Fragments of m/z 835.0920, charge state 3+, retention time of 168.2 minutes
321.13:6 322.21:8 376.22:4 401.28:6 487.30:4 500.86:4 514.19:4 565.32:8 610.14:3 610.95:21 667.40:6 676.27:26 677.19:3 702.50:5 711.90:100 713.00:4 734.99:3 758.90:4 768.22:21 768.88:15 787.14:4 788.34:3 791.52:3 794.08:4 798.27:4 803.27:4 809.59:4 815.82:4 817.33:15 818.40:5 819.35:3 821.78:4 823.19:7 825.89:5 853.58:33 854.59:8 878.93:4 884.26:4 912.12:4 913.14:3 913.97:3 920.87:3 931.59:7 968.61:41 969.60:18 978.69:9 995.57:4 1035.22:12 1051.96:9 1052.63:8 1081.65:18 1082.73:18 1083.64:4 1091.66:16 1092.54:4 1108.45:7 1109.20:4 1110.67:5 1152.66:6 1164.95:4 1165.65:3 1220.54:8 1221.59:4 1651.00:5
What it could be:
1. [TMT6plex]-GEASEDLC[Carbamidomethyl]EMALDPELLLLR (firm)
Formula: C104[13C]4H180N25[15N]O37S2
Bonds covered: 11 of 19
Protein: Cell cycle and apoptosis regulator protein 2 (CCAR2, Q8N163)
Position in protein: 637-656
Taxon: Homo sapiens
Order not fixed by the main ion series: G1-A3, S4-D6, P14-L16, L18-R20
Peak labels: 401.28 is y3, 487.30 is b3, 610.95 is b9^2, 667.40 is b10-18^2, 676.27 is b10^2, 711.90 is b11^2, 768.22 is b12^2, 787.14 is y13^2, 817.33 is b13-18^2 or b13-17^2, 818.40 is b6, 819.35 is b6 isotope, 825.89 is b13^2, 853.58 is y7, 854.59 is y7 isotope, 931.59 is b7, 968.61 is y8, 969.60 is y8 isotope, 995.57 is b16^2, 1051.96 is b17^2, 1081.65 is y9, 1091.66 is b8, 1092.54 is b8 isotope, 1152.66 is y10, 1220.54 is b9, 1221.59 is b9 isotope

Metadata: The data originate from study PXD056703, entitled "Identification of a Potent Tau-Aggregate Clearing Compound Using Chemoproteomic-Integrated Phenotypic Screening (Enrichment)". Taxon: Homo sapiens. Sample details: strain: SH-SY5Y; material: cell lysate; extract: streptavidin enrichment of probe-labelled proteins. Enzymatic digestion was performed using trypsin. The fragmentation method was CID, and the measurements were made on Orbitrap Fusion Lumos. Expect fragment mass errors of up to 0.5 m/z.